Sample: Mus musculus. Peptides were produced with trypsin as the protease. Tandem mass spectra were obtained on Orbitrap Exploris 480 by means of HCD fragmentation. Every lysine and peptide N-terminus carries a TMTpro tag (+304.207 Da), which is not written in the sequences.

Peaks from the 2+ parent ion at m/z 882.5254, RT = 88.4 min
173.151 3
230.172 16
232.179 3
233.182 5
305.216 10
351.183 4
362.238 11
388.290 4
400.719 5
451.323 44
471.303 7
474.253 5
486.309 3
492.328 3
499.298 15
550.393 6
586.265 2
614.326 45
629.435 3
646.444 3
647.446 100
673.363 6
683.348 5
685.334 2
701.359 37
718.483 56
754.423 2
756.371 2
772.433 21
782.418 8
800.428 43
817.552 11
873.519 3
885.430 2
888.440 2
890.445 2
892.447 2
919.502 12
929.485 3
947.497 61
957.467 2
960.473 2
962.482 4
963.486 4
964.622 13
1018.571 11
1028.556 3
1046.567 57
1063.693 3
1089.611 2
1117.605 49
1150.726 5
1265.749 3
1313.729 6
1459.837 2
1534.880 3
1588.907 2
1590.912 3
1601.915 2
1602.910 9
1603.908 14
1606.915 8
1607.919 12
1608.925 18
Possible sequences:
#1 GHDSVFVAPVK, 0.99
Error: +7.7 ppm
Share of listed intensity explained: 82%
From protein: Microtubule-associated protein 6 (Map6, Q7TSJ2)
Location: 786-796
Precursor neutral mass: 1763.036 Da
Residues the ladder does not order: none
Interpreted peaks:
y1 451.323
y2 550.393
y3 647.446
y4 718.483
y5 817.552
y6 964.622
y7 1063.693
y8 1150.726
y9 1265.749
b1 362.238
b2 499.298
b3 614.326
b4 701.359
b5 800.428
b5(2+) 400.719
b6 947.497
b6(2+) 474.253
b7 1046.567
b8 1117.605
b10 1313.729
y3-H2O 629.435
b4-H2O 683.348
b5-H2O 782.418
b6-H2O 929.485
b7-H2O 1028.556
a2 471.303
a4 673.363
a5 772.433
a6 919.502
a7 1018.571
a8 1089.611
p-H2O(2+) 873.519
tag ion 305.216